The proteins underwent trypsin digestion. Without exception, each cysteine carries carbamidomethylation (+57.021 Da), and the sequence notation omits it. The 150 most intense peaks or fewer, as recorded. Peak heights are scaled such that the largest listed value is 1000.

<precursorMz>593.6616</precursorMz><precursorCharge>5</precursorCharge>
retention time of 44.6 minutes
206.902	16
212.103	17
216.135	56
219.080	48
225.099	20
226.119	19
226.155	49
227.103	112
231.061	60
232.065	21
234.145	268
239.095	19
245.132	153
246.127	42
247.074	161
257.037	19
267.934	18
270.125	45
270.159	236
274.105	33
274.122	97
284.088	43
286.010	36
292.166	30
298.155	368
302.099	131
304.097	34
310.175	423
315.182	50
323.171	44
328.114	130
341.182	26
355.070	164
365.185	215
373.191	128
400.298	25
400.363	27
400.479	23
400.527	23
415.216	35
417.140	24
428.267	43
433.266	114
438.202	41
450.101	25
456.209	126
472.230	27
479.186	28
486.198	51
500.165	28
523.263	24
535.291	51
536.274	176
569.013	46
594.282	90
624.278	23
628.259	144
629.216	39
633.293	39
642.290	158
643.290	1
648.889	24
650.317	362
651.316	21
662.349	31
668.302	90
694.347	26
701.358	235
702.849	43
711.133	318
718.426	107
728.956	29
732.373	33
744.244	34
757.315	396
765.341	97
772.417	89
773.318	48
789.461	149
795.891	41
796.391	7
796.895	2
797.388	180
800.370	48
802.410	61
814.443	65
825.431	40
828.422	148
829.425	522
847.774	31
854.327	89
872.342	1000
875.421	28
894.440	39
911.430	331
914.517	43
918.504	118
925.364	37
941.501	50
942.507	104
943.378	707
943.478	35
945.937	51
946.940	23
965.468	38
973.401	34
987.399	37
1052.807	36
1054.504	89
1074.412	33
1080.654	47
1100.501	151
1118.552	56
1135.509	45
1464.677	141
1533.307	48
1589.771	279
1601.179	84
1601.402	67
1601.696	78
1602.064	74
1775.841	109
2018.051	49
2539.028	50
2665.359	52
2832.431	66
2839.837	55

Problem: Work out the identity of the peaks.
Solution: y2 +YK at 310.175, y4 +PE at 536.274, y5 +N at 650.317, y6 +D at 765.341, y9 +PQK at 1118.552, y12 +WER at 1589.771, y14 +GE at 1775.841, y15^2+ +D at 945.937, b2 +KP at 226.155, b3 +D at 341.182, b4 +D at 456.209, b5 +W at 642.290, b6 +D at 757.315, b7 +D at 872.342, b8 +A at 943.378, b9 +M at 1074.412, y2-H2O at 292.166, y5-NH3 at 633.293, y7-H2O at 875.421, b3-H2O at 323.171, b4-H2O at 438.202, b5-H2O at 624.278, b7-H2O at 854.327, b8-H2O at 925.364, internal-DDA at 302.099, internal-MDG at 304.097, internal-PDD at 328.114, internal-DDW at 417.140, internal-WER at 472.230, internal-PDDWD at 629.216, internal-PDDWDD at 744.244, b5 isotope at 643.290, y5 isotope at 651.316

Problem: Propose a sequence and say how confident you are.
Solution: {"KPDDWDDAMDGEWERPQKDNPEYK": "very high"}